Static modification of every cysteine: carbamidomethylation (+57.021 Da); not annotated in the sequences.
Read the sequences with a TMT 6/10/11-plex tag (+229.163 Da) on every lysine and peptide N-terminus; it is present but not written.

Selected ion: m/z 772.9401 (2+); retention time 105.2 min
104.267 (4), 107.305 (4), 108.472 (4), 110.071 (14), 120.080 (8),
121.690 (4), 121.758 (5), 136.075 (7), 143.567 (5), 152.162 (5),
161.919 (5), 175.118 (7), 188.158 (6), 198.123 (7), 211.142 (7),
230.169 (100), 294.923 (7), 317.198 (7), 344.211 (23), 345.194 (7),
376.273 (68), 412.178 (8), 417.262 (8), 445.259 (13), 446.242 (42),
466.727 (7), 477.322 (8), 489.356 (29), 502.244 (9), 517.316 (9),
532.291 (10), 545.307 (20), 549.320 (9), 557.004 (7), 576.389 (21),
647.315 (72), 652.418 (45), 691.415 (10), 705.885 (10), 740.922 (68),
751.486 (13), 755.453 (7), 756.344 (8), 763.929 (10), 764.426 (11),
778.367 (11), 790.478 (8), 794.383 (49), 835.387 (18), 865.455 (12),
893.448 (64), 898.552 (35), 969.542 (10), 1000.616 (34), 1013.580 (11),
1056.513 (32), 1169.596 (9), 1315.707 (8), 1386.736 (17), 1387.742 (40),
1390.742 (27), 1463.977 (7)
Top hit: NTSDFVYLK
Conf.: confident, 99%
PTMs: only the fixed ones
Elemental formula: C66[13C]8H115N13[15N]2O20
Explained intensity: 55%
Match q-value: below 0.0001
Assignments:
mz,ion
120.08,immonium F
136.08,immonium Y
230.17,tag ion
344.21,b1
376.27,y1
417.26,a2
445.26,b2
489.36,y2
532.29,b3
647.32,b4
652.42,y3
751.49,y4
763.93,p-H2O^2+
764.43,p-NH3^2+
794.38,b5
865.46,a6
893.45,b6
898.55,y5
1013.58,y6
1056.51,b7
1169.60,b8

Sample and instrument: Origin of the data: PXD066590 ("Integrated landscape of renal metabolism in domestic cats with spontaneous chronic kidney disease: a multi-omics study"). The sample was taken from Felis catus. Recorded for this sample: material: kidney cortex. Proteins were cut into peptides with trypsin. Source instrument: Orbitrap Fusion Lumos.